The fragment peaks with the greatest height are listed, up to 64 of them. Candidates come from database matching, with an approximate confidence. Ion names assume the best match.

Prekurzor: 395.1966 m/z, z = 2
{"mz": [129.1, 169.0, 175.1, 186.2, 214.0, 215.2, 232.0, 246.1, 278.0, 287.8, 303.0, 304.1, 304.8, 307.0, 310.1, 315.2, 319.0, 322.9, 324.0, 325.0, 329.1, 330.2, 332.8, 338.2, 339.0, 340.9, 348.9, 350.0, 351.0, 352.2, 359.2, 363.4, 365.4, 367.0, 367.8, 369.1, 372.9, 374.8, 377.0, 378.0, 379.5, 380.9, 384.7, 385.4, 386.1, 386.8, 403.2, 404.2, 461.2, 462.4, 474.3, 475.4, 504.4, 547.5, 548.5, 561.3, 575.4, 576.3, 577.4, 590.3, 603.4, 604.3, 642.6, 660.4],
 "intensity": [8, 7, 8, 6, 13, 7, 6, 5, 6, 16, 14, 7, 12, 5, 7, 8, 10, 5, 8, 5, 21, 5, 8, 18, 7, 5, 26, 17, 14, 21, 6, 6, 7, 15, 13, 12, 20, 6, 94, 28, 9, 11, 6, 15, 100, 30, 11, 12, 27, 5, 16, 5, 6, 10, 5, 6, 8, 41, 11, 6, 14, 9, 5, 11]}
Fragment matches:
* 175.1 = y(1)
* 186.2 = a(3)
* 214.0 = b(3)
* 303.0 = y(3)
* 329.1 = b(4)
* 338.2 = y(7)²⁺
* 404.2 = y(4)
* 461.2 = y(5)
* 462.4 = y(5)+i
* 576.3 = y(6)
* 577.4 = y(6)+i
Candidate: GGVDGTAGR
Posterior probability: 0.70
Could also be: EGAGATAGR (prob. 0.30)
Another sequence also explains some of the peaks.

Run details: This one is from Myxococcus xanthus DK 1622. Protein cleavage by trypsin. For these measurements the instrument was LTQ Orbitrap Velos and fragmentation was done by CID. Fragment tolerance: 0.5 m/z.